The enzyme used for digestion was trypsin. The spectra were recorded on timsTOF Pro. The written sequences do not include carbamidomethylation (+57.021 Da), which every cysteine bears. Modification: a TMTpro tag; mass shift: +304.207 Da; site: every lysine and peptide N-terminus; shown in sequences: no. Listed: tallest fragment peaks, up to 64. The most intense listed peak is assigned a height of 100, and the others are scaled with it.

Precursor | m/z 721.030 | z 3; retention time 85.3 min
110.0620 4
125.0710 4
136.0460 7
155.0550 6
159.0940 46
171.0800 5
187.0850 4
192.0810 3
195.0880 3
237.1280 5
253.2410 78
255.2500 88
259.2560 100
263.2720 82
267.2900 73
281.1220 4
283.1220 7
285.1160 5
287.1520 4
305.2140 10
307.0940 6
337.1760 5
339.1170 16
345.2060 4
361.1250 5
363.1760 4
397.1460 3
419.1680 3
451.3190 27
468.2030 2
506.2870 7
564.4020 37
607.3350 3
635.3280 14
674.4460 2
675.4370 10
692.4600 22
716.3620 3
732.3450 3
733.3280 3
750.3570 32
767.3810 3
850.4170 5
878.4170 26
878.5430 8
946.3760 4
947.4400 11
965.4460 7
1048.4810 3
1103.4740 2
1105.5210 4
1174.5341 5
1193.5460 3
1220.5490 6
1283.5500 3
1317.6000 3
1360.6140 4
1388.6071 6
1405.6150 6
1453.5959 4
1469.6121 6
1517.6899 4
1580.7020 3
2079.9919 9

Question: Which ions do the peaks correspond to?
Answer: immonium W (159.0940), tag ion (305.2140), y1 (451.3190), b2 (506.2870), y2 (564.4020), a3 (607.3350), b3 (635.3280), y3-18 (674.4460), y3-17 (675.4370), y3 (692.4600), b4-18 (732.3450), b4-17 (733.3280), b4 (750.3570), a5 (850.4170), b5 (878.4170), y4 (878.5430), b6-18 (947.4400), b6 (965.4460), b7-64 (1048.4810), b9 (1283.5500), b10 (1469.6121)

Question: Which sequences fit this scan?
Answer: SNEDQSM(+15.99)GNWQIK 99%

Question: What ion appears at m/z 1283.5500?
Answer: The signal at m/z 1283.5500 is annotated b9: the first 9 residues (SNEDQSMGN), charge 1+.

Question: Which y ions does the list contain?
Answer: y1, y2, y3 and y4.

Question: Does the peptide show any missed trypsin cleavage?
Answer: The peptide contains none.

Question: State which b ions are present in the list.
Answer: b2, b3, b4, b5, b6, b9 and b10.